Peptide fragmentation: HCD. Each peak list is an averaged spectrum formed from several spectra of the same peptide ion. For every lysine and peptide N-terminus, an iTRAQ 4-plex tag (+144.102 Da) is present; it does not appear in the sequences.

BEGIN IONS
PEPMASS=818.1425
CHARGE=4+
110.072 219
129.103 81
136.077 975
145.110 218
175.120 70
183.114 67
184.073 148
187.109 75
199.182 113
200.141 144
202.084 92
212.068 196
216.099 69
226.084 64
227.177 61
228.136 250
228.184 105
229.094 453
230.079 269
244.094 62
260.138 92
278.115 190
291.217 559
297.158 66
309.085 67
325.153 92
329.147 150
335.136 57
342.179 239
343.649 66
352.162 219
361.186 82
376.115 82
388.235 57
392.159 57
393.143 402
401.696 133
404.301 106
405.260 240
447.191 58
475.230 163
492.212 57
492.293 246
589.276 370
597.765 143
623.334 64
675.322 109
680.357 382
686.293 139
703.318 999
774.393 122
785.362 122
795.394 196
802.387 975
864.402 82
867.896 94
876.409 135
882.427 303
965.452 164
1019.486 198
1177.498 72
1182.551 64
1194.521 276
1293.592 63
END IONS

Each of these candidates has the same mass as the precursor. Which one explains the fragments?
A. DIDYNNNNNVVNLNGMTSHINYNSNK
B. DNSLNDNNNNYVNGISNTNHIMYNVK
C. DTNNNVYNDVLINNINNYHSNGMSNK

DTNNNVYNDVLINNINNYHSNGMSNK, option C.

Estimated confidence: 99%
Peaks accounted for: 291.22 y1 +K, 405.26 y2 +N, 492.29 y3 +S, 623.33 y4 +M, 680.36 y5 +G, 260.14 b1 +D, 361.19 b2 +T, 475.23 b3 +N, 589.28 b4 +N, 703.32 b5 +N, 802.39 b6 +V, 965.45 b7 +Y, 1194.52 b9 +ND, 1293.59 b10 +V, 388.24 y2-NH3, 864.40 y7-NH3, 686.29 b5-NH3, 785.36 b6-NH3, 1177.50 b9-NH3, 675.32 a5, 774.39 a6, 184.07 SN-H2O internal, 199.18 LI-CO internal, 200.14 IN-CO internal, 202.08 SN internal, 216.10 TN internal, 227.18 LI internal, 228.14 IN internal, 229.09 NN internal, 230.08 ND internal, 278.12 YN internal, 329.15 NDV internal, 342.18 INN internal, 392.16 NNY internal, 393.14 YND internal, 492.21 VYND internal, 110.07 H immonium, 136.08 Y immonium, 145.11 whole tag